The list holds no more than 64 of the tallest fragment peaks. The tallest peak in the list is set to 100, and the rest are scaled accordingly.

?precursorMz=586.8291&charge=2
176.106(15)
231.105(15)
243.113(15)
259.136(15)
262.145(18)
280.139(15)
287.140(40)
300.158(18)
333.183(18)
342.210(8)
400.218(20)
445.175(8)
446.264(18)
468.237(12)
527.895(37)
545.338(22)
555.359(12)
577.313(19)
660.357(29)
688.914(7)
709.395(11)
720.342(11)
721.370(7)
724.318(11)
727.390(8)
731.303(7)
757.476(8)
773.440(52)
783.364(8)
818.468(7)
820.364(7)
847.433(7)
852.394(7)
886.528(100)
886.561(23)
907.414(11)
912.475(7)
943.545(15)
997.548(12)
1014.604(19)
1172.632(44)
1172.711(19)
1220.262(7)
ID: (cam)-TQLIDVIADK
Certainty: moderate
Peak labels: y3 = 333.183, y4 = 446.264, y5 = 545.338, y6 = 660.357, y7 = 773.440, y8 = 886.528, b2 = 287.140, b3 = 400.218, b6 = 727.390, y9-NH3 = 997.548, b6-H2O = 709.395, a2 = 259.136, internal-IAD = 300.158

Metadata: Biological source: Klebsiella pneumoniae. Phosphoproteomics of bacteria using a phosphopeptide enrichment protocol designed to identify over 1000 phosphopeptides from a single bacterial sample, used to define serine/threonine phosphorylation motifs. Bacterial proteins digested, phosphopeptides enriched, analysed by LC-MS/MS on a TripleTOF 5600. Recorded for this sample: extract: phosphopeptide enrichment. Protease for the digest: trypsin. Data were collected on TripleTOF 5600.